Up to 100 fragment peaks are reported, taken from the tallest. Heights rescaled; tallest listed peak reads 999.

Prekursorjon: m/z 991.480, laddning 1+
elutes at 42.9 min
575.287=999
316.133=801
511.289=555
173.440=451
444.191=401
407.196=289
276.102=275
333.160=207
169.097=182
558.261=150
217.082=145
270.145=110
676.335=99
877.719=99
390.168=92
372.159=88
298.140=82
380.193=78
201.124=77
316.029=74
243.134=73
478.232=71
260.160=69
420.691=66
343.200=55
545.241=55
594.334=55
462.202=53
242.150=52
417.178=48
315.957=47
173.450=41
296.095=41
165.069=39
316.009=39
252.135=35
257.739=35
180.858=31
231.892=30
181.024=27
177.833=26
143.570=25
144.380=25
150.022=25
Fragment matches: y2 +QI 260.160; y3 +M(ox) 407.196; y4 +A 478.232; y5 +P 575.287; y6 +T 676.335; b2 +SE 217.082; y2-H2O 242.150; y3-CH4SO 343.200; y5-CH4SO 511.289; y5-NH3 558.261; int. TPA-H2O 252.135; int. TPA 270.145; int. PAM(ox) 316.133; int. TPAM(ox) 417.178; int. PAM(ox)Q 444.191
Top hit: SEVTPAM(ox)QI
Est. probability: 0.99
Mods: oxidation on M7
Formula: C41H70N10O16S
Calculated mass: 990.4692 Da
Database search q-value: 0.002
Protein match: PR domain zinc finger protein 2 (PRDM2, Q13029)

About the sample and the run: The analysed material came from Homo sapiens. Which protease was used? None; the peptides were measured undigested. MS used: Orbitrap Fusion.